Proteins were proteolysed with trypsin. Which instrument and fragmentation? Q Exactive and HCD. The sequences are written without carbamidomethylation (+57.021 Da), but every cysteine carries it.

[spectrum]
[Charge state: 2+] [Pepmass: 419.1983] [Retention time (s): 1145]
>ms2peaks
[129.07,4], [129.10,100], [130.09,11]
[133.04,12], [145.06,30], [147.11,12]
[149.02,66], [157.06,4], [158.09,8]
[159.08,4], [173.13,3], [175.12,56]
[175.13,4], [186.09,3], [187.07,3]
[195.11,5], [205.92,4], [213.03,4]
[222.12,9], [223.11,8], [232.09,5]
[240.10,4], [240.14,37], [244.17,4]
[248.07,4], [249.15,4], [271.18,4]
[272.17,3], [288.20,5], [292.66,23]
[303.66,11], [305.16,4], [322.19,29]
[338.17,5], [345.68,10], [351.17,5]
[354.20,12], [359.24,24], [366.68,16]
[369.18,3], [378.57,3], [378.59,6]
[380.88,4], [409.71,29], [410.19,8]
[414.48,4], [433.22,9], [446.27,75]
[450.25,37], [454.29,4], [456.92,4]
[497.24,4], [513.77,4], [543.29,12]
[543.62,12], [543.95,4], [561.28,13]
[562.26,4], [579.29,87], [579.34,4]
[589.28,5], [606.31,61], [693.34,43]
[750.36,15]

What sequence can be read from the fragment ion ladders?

The precursor, m/z 419.1983 with charge state 2+, has neutral mass 836.382 Da.

The y ladder begins at 19.018 (water plus a proton) and is read from the C-terminus:
y1 175.12: +156.10 = R
y2 288.20: +113.08 = L/I
y3 359.24: +71.04 = A
y4 446.27: +87.03 = S
y5 606.31: +160.04 = C(+57.02)
y6 693.34: +87.03 = S
y7 750.36: +57.02 = G
Step from the final y ion to the whole peptide (MH+): 87.03 = S

b ladder, starting at 1.007 for a proton, read from the N-terminus:
b2 145.06: +144.05 = tentatively G + S, order unknown
b3 232.09: +87.03 = S

Result: SGSCSAIR, 836.381 Da (calculated). These steps cannot tell L from I.

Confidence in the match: 99%
Fragment assignments:
* 133.04 = imm C(cam)
* 145.06 = b2
* 158.09 = y1-NH3
* 175.12 = y1
* 232.09 = b3
* 271.18 = y2-NH3
* 288.20 = y2
* 303.66 = y5^2
* 338.17 = y6-H2O^2
* 359.24 = y3
* 366.68 = y7-H2O^2
* 410.19 = parent-H2O^2
* 446.27 = y4
* 589.28 = y5-NH3
* 606.31 = y5
* 693.34 = y6
* 750.36 = y7